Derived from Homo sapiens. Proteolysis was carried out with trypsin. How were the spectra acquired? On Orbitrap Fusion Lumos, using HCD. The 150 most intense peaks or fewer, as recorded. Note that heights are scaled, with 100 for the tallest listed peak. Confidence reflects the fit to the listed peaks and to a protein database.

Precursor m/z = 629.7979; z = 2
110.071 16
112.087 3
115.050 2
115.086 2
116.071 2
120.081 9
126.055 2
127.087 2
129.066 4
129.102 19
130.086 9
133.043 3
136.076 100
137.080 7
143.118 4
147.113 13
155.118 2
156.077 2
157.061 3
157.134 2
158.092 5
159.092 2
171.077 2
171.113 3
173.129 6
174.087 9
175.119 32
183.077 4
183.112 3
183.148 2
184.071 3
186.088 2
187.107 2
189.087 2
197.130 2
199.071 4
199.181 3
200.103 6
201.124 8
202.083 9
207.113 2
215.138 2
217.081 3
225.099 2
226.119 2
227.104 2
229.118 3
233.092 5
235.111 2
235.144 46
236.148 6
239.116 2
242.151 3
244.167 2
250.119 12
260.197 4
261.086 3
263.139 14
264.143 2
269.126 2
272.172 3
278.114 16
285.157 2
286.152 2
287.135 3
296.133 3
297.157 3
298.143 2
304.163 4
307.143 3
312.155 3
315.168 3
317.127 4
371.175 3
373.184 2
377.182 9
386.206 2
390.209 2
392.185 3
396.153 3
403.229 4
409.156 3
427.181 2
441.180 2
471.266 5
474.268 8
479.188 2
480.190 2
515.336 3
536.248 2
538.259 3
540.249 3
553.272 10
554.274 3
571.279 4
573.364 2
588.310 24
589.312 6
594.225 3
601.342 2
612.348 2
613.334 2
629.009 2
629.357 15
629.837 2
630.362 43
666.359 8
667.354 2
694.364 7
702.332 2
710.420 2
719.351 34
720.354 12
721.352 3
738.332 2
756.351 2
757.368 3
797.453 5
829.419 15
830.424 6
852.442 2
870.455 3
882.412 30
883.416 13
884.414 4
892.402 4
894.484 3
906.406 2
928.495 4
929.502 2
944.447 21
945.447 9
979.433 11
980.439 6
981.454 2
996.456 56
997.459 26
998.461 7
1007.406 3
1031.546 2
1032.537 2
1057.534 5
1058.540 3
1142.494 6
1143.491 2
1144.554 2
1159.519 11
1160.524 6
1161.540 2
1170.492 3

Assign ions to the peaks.
175.12  y1
304.16  y2
403.23  y3
474.27  y4
588.31  y5
719.35  y6
882.41  y7
996.46  y8
1159.52  y9
263.14  b2
377.18  b3
540.25  b4
158.09  y1-NH3
286.15  y2-H2O
287.14  y2-NH3
386.21  y3-NH3
571.28  y5-NH3
979.43  y8-NH3
1142.49  y9-NH3
235.14  a2
143.12  AV-CO internal
171.11  AV internal
186.09  NA internal
201.12  VE-CO internal
229.12  VE internal
250.12  YN-CO internal
278.11  YN internal
285.16  NAV internal
317.13  MNA internal
409.16  NYM internal
441.18  YNY internal
480.19  YMNA internal
112.09  imm R-NH3
136.08  imm Y
137.08  imm Y isotope
236.15  a2 isotope
264.14  b2 isotope
589.31  y5 isotope
720.35  y6 isotope
721.35  y6 2nd isotope
883.42  y7 isotope
884.41  y7 2nd isotope
980.44  y8-NH3 isotope
997.46  y8 isotope
998.46  y8 2nd isotope
1143.49  y9-NH3 isotope
1160.52  y9 isotope

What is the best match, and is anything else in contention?
* VYNYMNAVER	confident

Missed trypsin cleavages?
It has none.